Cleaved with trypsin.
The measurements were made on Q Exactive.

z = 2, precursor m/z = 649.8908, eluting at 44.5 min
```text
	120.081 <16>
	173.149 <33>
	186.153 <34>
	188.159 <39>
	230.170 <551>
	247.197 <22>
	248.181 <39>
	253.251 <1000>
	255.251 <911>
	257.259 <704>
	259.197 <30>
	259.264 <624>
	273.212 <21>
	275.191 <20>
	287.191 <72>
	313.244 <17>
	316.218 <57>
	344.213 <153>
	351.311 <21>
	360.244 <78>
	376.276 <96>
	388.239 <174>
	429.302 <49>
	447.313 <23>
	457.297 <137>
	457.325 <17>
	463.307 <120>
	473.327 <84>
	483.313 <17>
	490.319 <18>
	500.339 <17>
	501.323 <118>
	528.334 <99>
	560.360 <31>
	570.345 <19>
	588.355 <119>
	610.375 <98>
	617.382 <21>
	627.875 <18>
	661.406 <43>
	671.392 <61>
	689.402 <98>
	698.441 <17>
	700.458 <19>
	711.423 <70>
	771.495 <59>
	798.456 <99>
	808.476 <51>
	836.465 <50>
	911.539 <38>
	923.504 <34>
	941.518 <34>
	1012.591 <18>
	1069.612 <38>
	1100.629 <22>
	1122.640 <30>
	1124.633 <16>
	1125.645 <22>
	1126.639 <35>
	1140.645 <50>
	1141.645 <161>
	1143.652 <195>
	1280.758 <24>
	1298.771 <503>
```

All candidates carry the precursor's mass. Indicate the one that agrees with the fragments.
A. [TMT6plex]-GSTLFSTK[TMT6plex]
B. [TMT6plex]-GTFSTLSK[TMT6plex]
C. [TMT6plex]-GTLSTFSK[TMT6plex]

[TMT6plex]-GTLSTFSK[TMT6plex], labeled C. The b and y ions that match come to 6 for A, 8 for B and 14 for C.

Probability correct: 0.99
Labelled peaks: y1 376.276, y2 463.307, y3 610.375, y4 711.423, y5 798.456, y6 911.539, y7 1012.591, b1 287.191, b2 388.239, b3 501.323, b4 588.355, b5 689.402, b6 836.465, b7 923.504, b3-H2O 483.313, b4-H2O 570.345, b5-H2O 671.392, a1 259.197, a2 360.244, a3 473.327, a4 560.360, a5 661.406, a6 808.476, precursor 1298.771, immonium F 120.081, intact tag 230.170